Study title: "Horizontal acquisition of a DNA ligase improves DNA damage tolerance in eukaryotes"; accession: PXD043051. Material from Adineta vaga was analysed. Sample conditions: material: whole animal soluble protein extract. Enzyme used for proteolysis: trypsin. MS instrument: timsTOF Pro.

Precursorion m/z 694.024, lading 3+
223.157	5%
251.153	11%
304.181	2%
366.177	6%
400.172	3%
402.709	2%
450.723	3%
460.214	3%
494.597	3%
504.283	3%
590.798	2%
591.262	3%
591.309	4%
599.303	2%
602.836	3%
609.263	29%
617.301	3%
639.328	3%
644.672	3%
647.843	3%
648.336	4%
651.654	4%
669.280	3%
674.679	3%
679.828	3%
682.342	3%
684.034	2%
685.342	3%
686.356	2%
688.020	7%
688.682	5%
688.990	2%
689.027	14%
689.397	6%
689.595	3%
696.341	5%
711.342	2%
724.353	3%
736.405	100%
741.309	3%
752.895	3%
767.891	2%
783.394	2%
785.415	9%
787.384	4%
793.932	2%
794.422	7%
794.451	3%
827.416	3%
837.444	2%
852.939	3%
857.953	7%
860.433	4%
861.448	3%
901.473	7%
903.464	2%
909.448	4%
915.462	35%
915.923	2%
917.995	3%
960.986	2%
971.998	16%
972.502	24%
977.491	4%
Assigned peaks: a2 = 223.157, b2 = 251.153, b3 = 366.177, y7 2+ = 402.709, y4-NH3 = 460.214, b5-H2O = 591.262, y10 2+ = 602.836, b5 = 609.263, y17 3+ = 648.336, parent-H2O 3+ = 688.020, y6 = 689.397, b12 2+ = 696.341, y13 2+ = 736.405, b13 2+ = 752.895, y14-NH3 2+ = 785.415, y7-NH3 = 787.384, y14 2+ = 793.932, b15 2+ = 852.939, y15 2+ = 857.953, y8 = 901.473, y16 2+ = 915.462, y17 2+ = 971.998, y17 2+ isotope = 972.502
Best hit: HLDQDPGIFRPDIVTSNR
Confidence in the match: 0.99
PTMs: none
Formula: C90H142N28O29
Cleavages seen: 11 of 17
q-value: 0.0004
Protein match: Maltase (D4NWE4)
Residues: 1609-1626
Precursor neutral mass: 2079.050 Da
Order not fixed by the main ion series: P6-I8, F9-R10, V14-T15, S16-R18